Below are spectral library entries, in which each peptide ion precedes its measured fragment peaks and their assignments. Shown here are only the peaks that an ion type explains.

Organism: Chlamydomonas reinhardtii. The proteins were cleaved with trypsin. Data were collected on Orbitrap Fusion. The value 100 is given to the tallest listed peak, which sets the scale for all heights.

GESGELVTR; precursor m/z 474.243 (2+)
159.0763	46	a2
187.0711	37	b2
276.1660	25	y2
375.2347	37	y3
488.3178	26	y4
617.3594	24	y5
674.3842	28	y6
761.4133	100	y7
Reliability: very high, 99%